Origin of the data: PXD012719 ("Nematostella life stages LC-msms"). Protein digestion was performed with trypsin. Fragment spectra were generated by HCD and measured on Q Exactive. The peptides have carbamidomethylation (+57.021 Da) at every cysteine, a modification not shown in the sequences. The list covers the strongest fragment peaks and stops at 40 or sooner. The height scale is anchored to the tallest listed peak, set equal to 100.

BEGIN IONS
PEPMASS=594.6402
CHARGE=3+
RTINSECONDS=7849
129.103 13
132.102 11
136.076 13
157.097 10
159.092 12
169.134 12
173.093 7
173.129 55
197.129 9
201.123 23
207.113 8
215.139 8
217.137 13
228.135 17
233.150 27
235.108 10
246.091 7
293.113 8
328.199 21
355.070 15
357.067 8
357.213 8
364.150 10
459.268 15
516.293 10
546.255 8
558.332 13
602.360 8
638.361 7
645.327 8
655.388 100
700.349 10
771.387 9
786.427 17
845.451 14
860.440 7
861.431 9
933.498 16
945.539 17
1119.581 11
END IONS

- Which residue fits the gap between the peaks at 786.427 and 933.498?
  A residue mass of 147.068, that of phenylalanine (F), matches the observed gap of 147.071.

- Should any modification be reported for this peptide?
  No.

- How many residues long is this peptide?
  15 residues in total.

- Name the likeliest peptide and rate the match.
  SIAYEVWFMPVVNAR, secure, 99%

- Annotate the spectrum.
  459.27,y4
558.33,y5
655.39,y6
328.20,y6 2+
786.43,y7
933.50,y8
1119.58,y9
201.12,b2
638.36,y6-NH3
546.26,b5-H2O
645.33,b6-H2O
173.13,a2
169.13,int(PV-CO)
197.13,int(PV)
207.11,int(AY-CO)
235.11,int(AY)
293.11,int(YE)
364.15,int(AYE)
136.08,immonium Y
159.09,immonium W